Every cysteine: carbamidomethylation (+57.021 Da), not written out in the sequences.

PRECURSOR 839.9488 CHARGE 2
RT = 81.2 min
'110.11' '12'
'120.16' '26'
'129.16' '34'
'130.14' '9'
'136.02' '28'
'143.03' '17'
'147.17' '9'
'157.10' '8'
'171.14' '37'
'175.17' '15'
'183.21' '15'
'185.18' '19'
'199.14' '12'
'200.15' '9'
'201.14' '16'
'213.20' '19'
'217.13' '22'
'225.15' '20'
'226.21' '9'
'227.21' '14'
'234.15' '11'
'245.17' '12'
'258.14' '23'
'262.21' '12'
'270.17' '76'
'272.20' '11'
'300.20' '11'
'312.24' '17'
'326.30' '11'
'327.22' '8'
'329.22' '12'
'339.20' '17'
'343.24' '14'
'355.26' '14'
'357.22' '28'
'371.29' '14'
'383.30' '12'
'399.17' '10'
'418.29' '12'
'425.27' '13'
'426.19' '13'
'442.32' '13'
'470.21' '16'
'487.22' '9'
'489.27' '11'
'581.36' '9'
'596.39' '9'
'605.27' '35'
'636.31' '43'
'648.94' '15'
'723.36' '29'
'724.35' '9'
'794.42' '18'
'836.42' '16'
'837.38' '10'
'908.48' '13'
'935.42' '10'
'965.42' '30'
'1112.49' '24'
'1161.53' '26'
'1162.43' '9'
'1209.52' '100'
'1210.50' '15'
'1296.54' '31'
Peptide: GLVLSPFGNASFAGVSR
Confidence in the match: 0.99
Chemical formula: C76H119N21O22
Calculated mass: 1677.8839 Da
Intensity explained: 53%
Bonds covered: 14 of 16
Measured neutral mass: 1677.883 Da
Fragment matches:
120.16	immonium F
143.03	a2
157.10	y1-H2O
171.14	b2
175.17	y1
262.21	y2
270.17	b3
355.26	a4
383.30	b4
418.29	y4
442.32	a5
470.21	b5
489.27	y5
605.27	y12²⁺
636.31	y6
648.94	y13²⁺
723.36	y7
724.35	y7+i
794.42	y8
908.48	y9
965.42	y10
1112.49	y11
1209.52	y12
1210.50	y12+i
1296.54	y13

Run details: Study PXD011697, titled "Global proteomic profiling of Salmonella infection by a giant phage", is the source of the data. Origin (species): Salmonella phage SPN3US. Cells pelleted, boiled in SDS buffer, separated on 12% SDS-PAGE, each lane cut into six slices, reduced (TCEP), alkylated (iodoacetamide), trypsin digested in gel; HPLC-ESI-MS/MS on Orbitrap Fusion Lumos. Sample details: material: cells; medium: M9CA medium with glucose. The proteins had been digested by trypsin. The mass spectrometer used for acquisition was Orbitrap Fusion Lumos. Expect fragment mass errors of up to 0.5 m/z.